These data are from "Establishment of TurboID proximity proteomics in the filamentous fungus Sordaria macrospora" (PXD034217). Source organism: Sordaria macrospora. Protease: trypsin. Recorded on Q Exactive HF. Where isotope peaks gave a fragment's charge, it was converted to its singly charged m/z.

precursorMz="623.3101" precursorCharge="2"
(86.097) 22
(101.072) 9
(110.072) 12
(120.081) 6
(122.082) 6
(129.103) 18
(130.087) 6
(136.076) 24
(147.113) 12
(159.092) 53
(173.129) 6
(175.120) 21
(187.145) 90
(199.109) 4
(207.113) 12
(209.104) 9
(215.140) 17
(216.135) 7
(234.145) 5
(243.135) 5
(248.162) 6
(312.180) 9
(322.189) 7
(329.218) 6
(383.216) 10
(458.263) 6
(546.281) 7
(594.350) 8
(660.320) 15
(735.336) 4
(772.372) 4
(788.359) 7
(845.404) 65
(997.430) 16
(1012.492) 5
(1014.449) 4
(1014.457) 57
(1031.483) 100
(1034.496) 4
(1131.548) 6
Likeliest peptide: TIWGQNYAHR 99%
Modified residues: none; Chemical formula: C56H80N18O15; Precursor error: +0.5 ppm; Bonds covered: 7 of 9; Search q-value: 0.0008; Protein: ATP synthase F0 (SMACR_00759, A0A8S8ZV72); Residues: 56-65; Taxon: Sordaria macrospora; Precursor neutral mass: 1244.606 Da
Labelled peaks:
86.097 → immonium L/I
101.072 → immonium Q
110.072 → immonium H
136.076 → immonium Y
159.092 → immonium W
175.120 → y1
187.145 → a2
209.104 → int(AH)
215.140 → b2
312.180 → y2
383.216 → y3
546.281 → y4
660.320 → y5
845.404 → y7
1014.457 → y8-NH3
1031.483 → y8